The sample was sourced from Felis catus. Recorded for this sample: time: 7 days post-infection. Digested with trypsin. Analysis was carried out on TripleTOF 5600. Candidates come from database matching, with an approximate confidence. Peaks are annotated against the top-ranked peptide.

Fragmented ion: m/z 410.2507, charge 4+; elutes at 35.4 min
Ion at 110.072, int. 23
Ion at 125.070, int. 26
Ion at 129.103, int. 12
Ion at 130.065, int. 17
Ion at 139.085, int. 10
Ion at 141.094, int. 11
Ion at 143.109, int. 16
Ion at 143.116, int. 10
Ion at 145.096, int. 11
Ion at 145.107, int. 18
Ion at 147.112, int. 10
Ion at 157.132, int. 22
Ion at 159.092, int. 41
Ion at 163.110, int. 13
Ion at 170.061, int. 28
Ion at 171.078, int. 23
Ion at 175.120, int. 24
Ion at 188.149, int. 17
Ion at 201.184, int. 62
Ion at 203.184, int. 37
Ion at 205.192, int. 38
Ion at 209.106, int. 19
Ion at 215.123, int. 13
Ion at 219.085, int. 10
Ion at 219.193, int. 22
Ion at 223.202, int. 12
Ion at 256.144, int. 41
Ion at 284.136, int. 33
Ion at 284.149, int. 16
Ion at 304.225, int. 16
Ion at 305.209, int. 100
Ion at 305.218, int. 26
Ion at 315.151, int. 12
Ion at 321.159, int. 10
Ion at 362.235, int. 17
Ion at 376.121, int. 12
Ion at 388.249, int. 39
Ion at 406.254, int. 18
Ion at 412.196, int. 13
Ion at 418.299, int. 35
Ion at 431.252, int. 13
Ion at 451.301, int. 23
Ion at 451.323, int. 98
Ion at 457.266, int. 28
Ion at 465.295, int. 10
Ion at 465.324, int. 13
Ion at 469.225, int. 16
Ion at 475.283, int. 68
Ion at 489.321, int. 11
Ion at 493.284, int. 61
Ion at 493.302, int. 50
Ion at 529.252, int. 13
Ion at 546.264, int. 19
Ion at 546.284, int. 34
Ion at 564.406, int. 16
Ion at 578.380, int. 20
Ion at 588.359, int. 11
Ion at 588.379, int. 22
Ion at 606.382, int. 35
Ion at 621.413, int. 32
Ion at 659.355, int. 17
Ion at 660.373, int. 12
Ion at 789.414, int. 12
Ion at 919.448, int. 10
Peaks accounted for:
  451.323 y1
  564.406 y2
  621.413 y3
  406.254 b1
  493.284 b2
  606.382 b3
  475.283 b2-H2O
  588.359 b3-H2O
  465.295 a2
  578.380 a3
  412.196 int(PWQ)
  159.092 imm W
  305.209 tag ion
Top candidate: (+304.21)-TSLPWQGLK(+304.21)
ID confidence: confident, 99%
Chemical formula: C62[13C]14H124N18[15N]2O19
Explained intensity: 33%
Backbone bonds with an ion: 6 of 8
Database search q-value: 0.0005
Species: Felis catus
Precursor neutral mass: 1636.974 Da